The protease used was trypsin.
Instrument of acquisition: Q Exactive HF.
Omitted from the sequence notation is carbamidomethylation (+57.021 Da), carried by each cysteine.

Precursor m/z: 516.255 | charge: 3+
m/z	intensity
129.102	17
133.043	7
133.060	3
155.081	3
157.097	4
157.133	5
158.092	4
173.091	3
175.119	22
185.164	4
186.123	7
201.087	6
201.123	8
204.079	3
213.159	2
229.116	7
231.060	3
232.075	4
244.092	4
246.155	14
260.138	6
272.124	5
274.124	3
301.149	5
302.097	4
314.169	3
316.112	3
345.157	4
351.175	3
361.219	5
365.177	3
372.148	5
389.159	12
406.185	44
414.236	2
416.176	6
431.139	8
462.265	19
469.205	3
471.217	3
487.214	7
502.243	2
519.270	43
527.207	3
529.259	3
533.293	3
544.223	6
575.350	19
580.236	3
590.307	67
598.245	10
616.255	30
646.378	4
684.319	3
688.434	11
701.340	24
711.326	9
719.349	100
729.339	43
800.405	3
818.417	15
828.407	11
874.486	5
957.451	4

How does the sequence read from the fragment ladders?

The precursor is at m/z 516.255, its charge is 3+, and its neutral mass is 1545.743 Da.

With water plus a proton (19.018) as the starting point, the y ladder from the C-terminus reads:
y1 175.119: +156.101 = R
y2 246.155: +71.036 = A
y3 406.185: +160.030 = C(+57.02)
y4 519.270: +113.085 = L/I
y5 590.307: +71.037 = A
y6 719.349: +129.042 = E
y7 818.417: +99.068 = V
Step from the final y ion to the whole peptide (MH+): 728.33 = a stretch that the mass alone does not identify

b series | from N-terminus | start H+ (1.007):
b2 186.123: +185.116 = perhaps G + K (order unknown)
b3 301.149: +115.026 = D
b4 416.176: +115.027 = D
b5 487.214: +71.038 = A
b6 616.255: +129.041 = E
b7 729.339: +113.084 = L/I
b8 828.407: +99.068 = V
b9 957.451: +129.044 = E

Combined: {185.116}DDAELVEALCAR. These steps give only the mass of each gap. Read L as L or I.

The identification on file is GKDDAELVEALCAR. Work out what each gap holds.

Gap 185.116 -> GK (185.116)
The whole peptide comes to 1545.746 Da, against 1545.743 measured.

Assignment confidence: 0.99
Labelled peaks: imm. C(cam) 133.04, y1-NH3 158.09, int AE-CO 173.09, y1 175.12, int LV-CO 185.16, b2 186.12, int AE 201.09, int VE-CO 201.12, int CA-CO 204.08, int LV 213.16, int VE 229.12, int DD 231.06, int CA 232.08, y2 246.16, y4^2 260.14, b3 301.15, int DDA 302.10, int AEL 314.17, int DAE 316.11, int ALC 345.16, y6-H2O^2 351.18, b7^2 365.18, y3-NH3 389.16, y3 406.19, b4 416.18, int DDAE 431.14, b5-H2O 469.21, b5 487.21, y4-NH3 502.24, y4 519.27, y5 590.31, b6-H2O 598.25, b6 616.26, y6-H2O 701.34, b7-H2O 711.33, y6 719.35, b7 729.34, y7-H2O 800.41, y7 818.42, b8 828.41, b9 957.45